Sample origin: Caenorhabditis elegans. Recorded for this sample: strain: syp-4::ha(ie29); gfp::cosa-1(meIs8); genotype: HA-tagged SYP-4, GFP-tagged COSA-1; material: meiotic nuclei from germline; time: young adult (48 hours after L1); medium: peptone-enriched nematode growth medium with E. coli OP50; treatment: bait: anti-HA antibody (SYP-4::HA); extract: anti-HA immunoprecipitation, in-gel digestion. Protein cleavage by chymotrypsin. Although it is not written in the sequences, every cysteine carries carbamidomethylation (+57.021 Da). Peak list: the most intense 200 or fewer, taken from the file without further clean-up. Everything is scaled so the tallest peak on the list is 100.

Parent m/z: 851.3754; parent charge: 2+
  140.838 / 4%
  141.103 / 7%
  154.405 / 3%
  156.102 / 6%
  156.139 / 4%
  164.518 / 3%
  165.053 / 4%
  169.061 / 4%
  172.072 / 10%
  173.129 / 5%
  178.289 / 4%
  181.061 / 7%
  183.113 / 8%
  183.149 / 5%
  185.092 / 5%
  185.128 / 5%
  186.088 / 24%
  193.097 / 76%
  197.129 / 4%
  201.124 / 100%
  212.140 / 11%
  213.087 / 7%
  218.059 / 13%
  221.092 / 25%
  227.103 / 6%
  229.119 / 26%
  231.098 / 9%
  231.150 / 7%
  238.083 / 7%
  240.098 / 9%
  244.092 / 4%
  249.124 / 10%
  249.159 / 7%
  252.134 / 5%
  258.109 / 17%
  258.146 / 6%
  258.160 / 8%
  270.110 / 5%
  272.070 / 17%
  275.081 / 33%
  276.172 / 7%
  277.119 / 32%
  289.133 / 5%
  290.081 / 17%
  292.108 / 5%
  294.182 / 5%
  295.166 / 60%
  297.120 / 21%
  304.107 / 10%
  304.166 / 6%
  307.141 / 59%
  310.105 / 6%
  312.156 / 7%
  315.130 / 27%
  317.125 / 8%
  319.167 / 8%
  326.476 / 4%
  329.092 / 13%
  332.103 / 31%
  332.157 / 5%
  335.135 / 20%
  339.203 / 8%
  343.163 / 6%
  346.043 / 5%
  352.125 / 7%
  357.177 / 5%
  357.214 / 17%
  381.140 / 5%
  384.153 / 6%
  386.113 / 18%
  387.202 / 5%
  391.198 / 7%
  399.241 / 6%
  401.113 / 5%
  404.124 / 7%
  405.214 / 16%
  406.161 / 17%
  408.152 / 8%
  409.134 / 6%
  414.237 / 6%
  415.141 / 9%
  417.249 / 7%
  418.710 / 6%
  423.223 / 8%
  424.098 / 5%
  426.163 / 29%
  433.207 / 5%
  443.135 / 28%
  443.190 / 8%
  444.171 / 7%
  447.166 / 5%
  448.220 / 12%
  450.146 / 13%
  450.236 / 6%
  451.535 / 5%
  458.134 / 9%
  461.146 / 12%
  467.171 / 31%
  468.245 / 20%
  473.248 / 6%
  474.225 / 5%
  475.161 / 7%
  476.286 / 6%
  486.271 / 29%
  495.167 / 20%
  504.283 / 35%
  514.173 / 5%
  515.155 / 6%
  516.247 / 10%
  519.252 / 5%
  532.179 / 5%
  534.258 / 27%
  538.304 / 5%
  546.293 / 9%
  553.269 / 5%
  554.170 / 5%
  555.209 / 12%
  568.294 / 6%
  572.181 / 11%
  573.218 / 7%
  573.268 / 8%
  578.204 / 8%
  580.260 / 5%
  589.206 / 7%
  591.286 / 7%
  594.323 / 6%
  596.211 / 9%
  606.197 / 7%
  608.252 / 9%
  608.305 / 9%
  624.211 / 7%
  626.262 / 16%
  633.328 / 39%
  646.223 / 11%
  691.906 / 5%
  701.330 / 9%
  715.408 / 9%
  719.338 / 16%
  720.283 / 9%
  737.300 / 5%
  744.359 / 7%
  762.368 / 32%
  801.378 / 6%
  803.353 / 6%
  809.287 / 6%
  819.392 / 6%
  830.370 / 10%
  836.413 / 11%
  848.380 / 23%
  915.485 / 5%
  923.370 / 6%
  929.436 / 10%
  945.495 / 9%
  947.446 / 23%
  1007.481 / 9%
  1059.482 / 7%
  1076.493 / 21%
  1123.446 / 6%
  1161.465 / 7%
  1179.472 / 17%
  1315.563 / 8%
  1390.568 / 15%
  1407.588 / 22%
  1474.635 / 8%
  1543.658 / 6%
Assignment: DIKFEEGQECGGGYL
Confidence in the match: 0.99
Theoretical neutral mass: 1700.7352 Da
Precursor error: +0.6 ppm
Bond coverage: 9 of 14
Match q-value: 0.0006
Observed mass: 1700.736 Da
Ion assignments:
int(GGG): 172.072
a2: 201.124
b2: 229.119
int(CGG): 275.081
y2: 295.166
int(EGQ-H2O): 297.120
int(EGQ): 315.130
int(CGGG): 332.103
int(GGGY): 335.135
b3-H2O: 339.203
b3: 357.214
int(KFE-H2O): 387.202
y4-H2O: 391.198
int(ECGG): 404.124
int(KFE): 405.214
int(FEE): 406.161
int(EEGQ): 444.171
b8++: 474.225
int(GQEC): 475.161
a4: 476.286
b4-H2O: 486.271
b4: 504.283
int(KFEE): 534.258
y6: 626.262
b5: 633.328
y7-H2O: 737.300
b6-H2O: 744.359
b6: 762.368
b7-H2O: 801.378
b7: 819.392
b8-H2O: 929.436
b8: 947.446
b9: 1076.493
b13-NH3: 1390.568
b13: 1407.588